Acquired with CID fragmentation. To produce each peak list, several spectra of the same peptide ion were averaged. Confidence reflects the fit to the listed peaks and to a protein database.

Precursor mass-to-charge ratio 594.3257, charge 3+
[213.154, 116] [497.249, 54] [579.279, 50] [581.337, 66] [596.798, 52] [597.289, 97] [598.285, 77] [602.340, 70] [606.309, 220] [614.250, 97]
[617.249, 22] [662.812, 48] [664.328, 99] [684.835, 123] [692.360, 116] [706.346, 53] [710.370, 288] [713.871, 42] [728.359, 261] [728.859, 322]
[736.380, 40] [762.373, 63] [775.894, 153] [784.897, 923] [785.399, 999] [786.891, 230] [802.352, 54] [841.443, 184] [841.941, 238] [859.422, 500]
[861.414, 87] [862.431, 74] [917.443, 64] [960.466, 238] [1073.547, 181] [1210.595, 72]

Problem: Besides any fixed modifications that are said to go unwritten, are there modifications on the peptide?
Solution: Yes - carbamidomethylation on C11.

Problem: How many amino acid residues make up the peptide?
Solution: 16 residues.

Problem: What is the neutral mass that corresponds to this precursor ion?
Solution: 1779.955 Da, the result of (m/z minus 1.00728) times 3.

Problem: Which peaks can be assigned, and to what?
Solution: 602.340 y5, 762.373 y6, 859.422 y7, 960.466 y8, 1073.547 y9, 1210.595 y10, 684.835 y12^2, 728.359 y13^2, 784.897 y14^2, 841.443 y15^2, 213.154 b2, 596.798 y10-H2O^2, 597.289 y10-NH3^2, 775.894 y14-H2O^2, 614.250 PC[+57.0215]IQD internal, 728.859 y13^2 M+1, 785.399 y14^2 M+1, 841.941 y15^2 M+1

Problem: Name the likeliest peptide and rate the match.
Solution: VILSGTHLTPC[+57.0215]IQDVK (confidence 99%)

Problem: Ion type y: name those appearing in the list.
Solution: y5, y6, y7, y8, y9, y10, y12, y13, y14 and y15.

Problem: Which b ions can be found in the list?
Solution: b2.

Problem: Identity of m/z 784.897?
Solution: The signal at m/z 784.897 is annotated y14^2: the last 14 residues (LSGTHLTPCIQDVK), charge 2+.